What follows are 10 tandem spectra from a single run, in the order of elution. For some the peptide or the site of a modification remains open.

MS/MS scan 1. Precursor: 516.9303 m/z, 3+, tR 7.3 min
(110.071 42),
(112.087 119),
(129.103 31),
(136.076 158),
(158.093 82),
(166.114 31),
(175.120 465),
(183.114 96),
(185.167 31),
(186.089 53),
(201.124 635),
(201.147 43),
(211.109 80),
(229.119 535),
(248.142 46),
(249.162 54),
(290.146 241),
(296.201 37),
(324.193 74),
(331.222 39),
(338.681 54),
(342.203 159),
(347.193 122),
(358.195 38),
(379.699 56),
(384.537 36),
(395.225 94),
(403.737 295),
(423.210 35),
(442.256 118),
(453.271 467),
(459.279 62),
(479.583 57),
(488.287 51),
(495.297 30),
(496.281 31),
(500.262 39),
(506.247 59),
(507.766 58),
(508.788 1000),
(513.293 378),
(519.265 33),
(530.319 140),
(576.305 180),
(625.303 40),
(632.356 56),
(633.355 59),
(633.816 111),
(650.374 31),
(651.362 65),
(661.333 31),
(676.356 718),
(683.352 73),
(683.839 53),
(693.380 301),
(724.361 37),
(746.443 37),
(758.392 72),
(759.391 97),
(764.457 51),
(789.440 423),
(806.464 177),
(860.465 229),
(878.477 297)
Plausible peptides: not identified

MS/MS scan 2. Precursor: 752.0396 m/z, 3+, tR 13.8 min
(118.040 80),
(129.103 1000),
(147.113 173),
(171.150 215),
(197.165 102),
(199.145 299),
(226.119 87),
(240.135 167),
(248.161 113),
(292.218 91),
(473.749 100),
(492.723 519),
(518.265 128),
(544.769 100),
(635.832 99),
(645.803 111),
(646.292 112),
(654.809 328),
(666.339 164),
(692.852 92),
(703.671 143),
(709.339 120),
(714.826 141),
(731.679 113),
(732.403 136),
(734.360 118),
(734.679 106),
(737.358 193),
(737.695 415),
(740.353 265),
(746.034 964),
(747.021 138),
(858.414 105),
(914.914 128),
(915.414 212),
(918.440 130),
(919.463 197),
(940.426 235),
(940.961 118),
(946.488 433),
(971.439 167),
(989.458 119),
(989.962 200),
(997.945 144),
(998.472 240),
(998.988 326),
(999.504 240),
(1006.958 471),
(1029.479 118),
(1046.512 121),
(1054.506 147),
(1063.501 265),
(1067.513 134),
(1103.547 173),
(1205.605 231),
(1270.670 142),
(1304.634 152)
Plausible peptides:
* KLALDVADNKSDPGEATTAATK, carrying a calcium ion in place of two protons (+37.947 Da) at an undetermined site, 40%
Ion assignments: 129.103 = y1-H2O | 147.113 = y1 | 248.161 = y2 | 473.749 = y10 2+ | 645.803 = b12-H2O 2+ | 646.292 = b12-NH3 2+ | 654.809 = b12 2+ | 709.339 = y21 3+ | 714.826 = y14 2+ | 746.034 = precursor-H2O 3+ | 946.488 = y10 | 971.439 = y19 2+ | 997.945 = y20-H2O 2+ | 1006.958 = y20 2+ | 1054.506 = b21 2+ | 1063.501 = y21 2+

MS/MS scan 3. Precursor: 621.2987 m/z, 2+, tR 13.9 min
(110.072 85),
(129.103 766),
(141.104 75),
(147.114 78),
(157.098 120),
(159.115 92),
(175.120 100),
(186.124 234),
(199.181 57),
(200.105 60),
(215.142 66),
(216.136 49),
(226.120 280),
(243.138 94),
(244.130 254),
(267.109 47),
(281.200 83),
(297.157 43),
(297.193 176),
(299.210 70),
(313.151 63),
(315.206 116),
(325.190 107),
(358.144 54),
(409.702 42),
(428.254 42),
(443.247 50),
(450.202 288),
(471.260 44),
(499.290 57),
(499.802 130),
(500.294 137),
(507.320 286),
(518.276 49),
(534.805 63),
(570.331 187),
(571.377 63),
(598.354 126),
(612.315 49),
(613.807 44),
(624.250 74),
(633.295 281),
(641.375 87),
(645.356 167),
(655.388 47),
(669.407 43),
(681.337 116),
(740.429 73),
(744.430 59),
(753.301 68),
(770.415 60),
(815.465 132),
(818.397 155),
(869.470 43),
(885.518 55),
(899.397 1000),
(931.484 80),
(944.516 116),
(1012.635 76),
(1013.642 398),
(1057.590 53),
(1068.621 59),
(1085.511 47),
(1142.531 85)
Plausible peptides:
* VGSVPHPM(diox)EEK, 30%
Ion assignments: 110.072 = Imm-H | 129.103 = a2 | 147.114 = y1 | 157.098 = b2 | 216.136 = a3 | 226.120 = b3-H2O | 244.130 = b3 | 325.190 = b4-H2O | 450.202 = y7 2+ | 624.250 = int PHPM(diox)E | 899.397 = y7 | 1142.531 = y10

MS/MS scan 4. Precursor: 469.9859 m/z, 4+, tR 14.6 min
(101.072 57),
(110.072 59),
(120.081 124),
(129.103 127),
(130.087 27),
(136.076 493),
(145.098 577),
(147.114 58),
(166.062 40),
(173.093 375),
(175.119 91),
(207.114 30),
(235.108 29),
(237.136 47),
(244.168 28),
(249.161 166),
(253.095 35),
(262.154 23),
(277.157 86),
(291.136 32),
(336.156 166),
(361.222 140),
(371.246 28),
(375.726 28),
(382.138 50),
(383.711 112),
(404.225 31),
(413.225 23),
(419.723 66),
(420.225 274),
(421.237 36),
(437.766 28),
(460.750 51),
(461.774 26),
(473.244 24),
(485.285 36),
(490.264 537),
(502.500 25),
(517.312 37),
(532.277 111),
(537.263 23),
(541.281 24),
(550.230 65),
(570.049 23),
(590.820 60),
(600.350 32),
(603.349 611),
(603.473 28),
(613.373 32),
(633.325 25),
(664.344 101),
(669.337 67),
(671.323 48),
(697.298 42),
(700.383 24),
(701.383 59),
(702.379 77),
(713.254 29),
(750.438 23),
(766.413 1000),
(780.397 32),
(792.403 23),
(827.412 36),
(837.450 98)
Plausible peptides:
* DHEPAFVW(ox)EHKNPVR, 40%
Ion assignments: 110.072 = Imm-H | 120.081 = Imm-F | 175.119 = y1 | 253.095 = b2 | 371.246 = y3 | 375.726 = y6 2+ | 382.138 = b3 | 485.285 = y4 | 532.277 = y8-H2O 2+ | 541.281 = y8 2+ | 550.230 = b5 | 590.820 = y9 2+ | 613.373 = y5 | 664.344 = y10 2+ | 697.298 = b6 | 750.438 = y6

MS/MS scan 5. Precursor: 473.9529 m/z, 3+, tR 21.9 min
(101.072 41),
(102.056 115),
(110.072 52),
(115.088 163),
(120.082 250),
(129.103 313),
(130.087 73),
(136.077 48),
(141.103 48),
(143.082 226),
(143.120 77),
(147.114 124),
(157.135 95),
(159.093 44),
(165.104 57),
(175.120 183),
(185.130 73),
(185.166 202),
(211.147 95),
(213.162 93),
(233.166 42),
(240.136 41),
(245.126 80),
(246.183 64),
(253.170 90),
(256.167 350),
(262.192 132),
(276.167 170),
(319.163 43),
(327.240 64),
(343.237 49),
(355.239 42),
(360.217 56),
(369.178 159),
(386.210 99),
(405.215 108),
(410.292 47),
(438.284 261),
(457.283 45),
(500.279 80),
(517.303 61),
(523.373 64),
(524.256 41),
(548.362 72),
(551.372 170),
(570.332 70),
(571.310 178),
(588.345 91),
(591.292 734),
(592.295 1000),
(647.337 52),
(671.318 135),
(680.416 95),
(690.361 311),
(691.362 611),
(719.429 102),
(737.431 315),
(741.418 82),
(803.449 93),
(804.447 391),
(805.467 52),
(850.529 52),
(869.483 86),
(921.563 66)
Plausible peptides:
* LRPALEGLAIE(-h2o)QK, 60%
* LRPALE(-h2o)GLAIEQK, 10%
The site of the modification is ambiguous.
Ion assignments for the first candidate: 101.072 = Imm-Q | 102.056 = Imm-E | 129.103 = y1-H2O | 130.087 = y1-NH3 | 147.114 = y1 | 175.120 = b3-H2O 2+ | 253.170 = b2-NH3 | 355.239 = int GLAI | 360.217 = b7-H2O 2+ | 369.178 = y3-NH3 | 386.210 = y3 | 410.292 = a4 | 438.284 = b4 | 551.372 = b5 | 570.332 = y5 | 680.416 = b6 | 719.429 = b7-H2O | 737.431 = b7 | 850.529 = b8 | 869.483 = y8 | 921.563 = b9

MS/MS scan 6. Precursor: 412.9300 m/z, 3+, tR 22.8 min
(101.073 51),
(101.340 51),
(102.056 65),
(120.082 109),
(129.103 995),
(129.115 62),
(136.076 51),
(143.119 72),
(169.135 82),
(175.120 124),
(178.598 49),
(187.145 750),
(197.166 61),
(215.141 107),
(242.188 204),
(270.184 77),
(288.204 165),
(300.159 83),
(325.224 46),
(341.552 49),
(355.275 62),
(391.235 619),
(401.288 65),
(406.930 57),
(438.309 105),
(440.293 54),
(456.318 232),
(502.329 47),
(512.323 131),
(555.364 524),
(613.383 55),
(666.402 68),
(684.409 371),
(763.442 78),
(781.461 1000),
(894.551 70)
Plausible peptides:
* TLKIPEAT(-h2o)IIR, 80%
Ion assignments: 102.056 = Imm-E | 129.115 = Imm-R | 175.120 = y1 | 187.145 = a2 | 215.141 = b2 | 242.188 = int LK | 288.204 = y2 | 325.224 = b3-H2O | 341.552 = y9 3+ | 355.275 = int LKI | 391.235 = y7 2+ | 401.288 = y3 | 406.930 = precursor-H2O 3+ | 438.309 = b4-H2O | 456.318 = b4 | 555.364 = y5 | 666.402 = y6-H2O | 684.409 = y6 | 763.442 = y7-H2O | 781.461 = y7 | 894.551 = y8

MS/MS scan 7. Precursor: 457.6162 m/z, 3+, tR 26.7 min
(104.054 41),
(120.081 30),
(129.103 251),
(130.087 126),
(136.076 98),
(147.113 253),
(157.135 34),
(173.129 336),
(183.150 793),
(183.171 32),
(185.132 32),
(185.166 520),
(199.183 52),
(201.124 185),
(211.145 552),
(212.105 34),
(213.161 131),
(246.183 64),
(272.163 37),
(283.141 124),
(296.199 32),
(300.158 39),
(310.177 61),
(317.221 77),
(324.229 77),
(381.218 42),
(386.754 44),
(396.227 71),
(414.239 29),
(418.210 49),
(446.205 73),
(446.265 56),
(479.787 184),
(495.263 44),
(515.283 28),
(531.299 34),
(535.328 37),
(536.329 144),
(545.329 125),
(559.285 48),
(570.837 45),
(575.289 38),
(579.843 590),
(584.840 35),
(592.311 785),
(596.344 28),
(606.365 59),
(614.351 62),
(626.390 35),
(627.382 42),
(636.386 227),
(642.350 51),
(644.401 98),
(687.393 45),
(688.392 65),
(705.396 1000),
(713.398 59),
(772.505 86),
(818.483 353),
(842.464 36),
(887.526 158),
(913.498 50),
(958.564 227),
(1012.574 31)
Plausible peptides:
* VLSLADKVVEAVK, 99%
Ion assignments: 129.103 = y1-H2O | 130.087 = y1-NH3 | 147.113 = y1 | 185.166 = a2 | 213.161 = b2 | 246.183 = y2 | 272.163 = int SLA | 300.158 = int LAD | 317.221 = y3 | 386.754 = y7 2+ | 414.239 = int ADKV | 446.265 = y4 | 479.787 = y9 2+ | 536.329 = y10 2+ | 545.329 = y5 | 570.837 = y11-H2O 2+ | 579.843 = y11 2+ | 626.390 = y6-H2O | 627.382 = y6-NH3 | 636.386 = y12 2+ | 644.401 = y6 | 772.505 = y7 | 887.526 = y8 | 958.564 = y9

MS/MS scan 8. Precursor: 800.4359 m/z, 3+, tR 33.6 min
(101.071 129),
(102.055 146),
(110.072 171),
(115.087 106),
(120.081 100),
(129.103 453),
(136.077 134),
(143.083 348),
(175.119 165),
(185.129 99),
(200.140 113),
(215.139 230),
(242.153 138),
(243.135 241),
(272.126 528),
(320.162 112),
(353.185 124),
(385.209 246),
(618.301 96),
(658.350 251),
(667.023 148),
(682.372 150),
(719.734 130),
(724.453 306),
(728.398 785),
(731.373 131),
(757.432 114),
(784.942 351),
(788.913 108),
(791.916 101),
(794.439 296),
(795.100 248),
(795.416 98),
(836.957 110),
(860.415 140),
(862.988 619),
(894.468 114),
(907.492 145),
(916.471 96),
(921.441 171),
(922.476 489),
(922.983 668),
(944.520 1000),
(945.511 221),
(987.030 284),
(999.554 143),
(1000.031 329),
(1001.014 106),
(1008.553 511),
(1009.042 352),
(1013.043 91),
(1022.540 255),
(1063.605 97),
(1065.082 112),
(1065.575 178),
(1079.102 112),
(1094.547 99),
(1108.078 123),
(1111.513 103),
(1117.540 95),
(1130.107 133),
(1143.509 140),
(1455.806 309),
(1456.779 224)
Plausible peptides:
* ELLAKGDVDTIN(deam)EAVERVALSR, 70%
Ion assignments: 102.055 = a1 | 175.119 = y1 | 215.139 = a2 | 243.135 = b2 | 719.734 = y20 3+ | 794.439 = precursor-H2O 3+ | 836.957 = y15 2+ | 894.468 = y16 2+ | 922.983 = y17 2+ | 987.030 = y18 2+ | 1013.043 = b19 2+ | 1022.540 = y19 2+ | 1079.102 = y20 2+

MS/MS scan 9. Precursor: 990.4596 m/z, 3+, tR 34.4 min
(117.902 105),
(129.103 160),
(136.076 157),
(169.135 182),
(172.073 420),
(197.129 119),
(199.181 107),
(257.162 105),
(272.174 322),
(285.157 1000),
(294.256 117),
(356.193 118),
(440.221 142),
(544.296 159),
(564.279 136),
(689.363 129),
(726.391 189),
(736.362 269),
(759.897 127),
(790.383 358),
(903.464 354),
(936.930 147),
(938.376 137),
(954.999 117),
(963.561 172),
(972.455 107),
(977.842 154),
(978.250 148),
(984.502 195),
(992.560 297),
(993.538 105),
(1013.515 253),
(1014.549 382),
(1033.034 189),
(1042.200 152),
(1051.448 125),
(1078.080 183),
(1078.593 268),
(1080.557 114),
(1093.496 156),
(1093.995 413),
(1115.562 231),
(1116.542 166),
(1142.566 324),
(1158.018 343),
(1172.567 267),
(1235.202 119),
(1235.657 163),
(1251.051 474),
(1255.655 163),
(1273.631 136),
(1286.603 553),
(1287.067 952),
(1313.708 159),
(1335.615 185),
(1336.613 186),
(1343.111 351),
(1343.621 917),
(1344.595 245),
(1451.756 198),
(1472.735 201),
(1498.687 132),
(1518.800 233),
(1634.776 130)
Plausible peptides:
* NGIIAWENQATDYPTTGPDLPEYEPR + a sodium ion in place of a proton (+21.982 Da) (site open), 90%
Ion assignments: 136.076 = Imm-Y | 172.073 = b2 | 257.162 = a3 | 272.174 = y2 | 285.157 = b3 | 564.279 = y4 | 736.362 = y13 2+ | 790.383 = y6 | 903.464 = y7 | 936.930 = y16 2+ | 972.455 = y17 2+ | 1093.496 = y19 2+ | 1115.562 = y9 | 1158.018 = y20 2+ | 1172.567 = y10 | 1251.051 = y21 2+ | 1273.631 = y11 | 1335.615 = b12 | 1336.613 = b12 M+1 | 1343.111 = y23 2+ | 1343.621 = y23 2+ M+1 | 1498.687 = b13 | 1634.776 = y14

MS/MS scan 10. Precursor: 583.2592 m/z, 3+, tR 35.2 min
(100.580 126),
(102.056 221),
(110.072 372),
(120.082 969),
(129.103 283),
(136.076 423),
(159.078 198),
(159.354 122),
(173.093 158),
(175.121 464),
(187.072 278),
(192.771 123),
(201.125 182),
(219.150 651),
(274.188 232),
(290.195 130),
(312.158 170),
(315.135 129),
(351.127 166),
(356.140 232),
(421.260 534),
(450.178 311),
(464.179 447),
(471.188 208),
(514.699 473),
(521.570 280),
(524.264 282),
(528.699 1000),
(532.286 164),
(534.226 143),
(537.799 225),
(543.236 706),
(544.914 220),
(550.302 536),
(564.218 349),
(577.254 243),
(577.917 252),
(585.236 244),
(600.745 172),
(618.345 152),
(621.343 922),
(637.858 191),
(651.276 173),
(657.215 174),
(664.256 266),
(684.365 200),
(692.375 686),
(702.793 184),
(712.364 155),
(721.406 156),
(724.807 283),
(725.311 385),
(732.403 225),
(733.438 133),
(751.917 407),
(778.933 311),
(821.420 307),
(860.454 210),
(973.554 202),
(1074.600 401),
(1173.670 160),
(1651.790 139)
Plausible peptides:
* DALFTDPEEAAEFVR with a calcium ion in place of two protons (+37.947 Da) (unlocalised), 90%
Ion assignments: 102.056 = Imm-E | 120.082 = Imm-F | 159.078 = a2 | 175.121 = y1 | 187.072 = b2 | 274.188 = y2 | 421.260 = y3 | 524.264 = y9 2+ | 532.286 = y4-H2O | 544.914 = y14 3+ | 550.302 = y4 | 577.254 = precursor-H2O 3+ | 600.745 = y10 2+ | 621.343 = y5 | 651.276 = y11 2+ | 692.375 = y6 | 724.807 = y12 2+ | 725.311 = y12 2+ M+1 | 821.420 = y7

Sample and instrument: The sample was prepared from Acididesulfobacillus acetoxydans. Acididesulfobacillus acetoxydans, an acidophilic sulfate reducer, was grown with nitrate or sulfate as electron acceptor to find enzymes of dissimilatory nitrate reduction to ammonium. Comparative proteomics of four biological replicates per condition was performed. The sample: strain: DSM 29876; material: cells; medium: anoxic basal medium with glycerol and yeast extract; time: mid-exponential phase; treatment: nitrate as electron acceptor (20 mM nitrate). Protease for the digest: trypsin. The mass spectrometer used was Orbitrap Exploris 480, with HCD as the fragmentation method.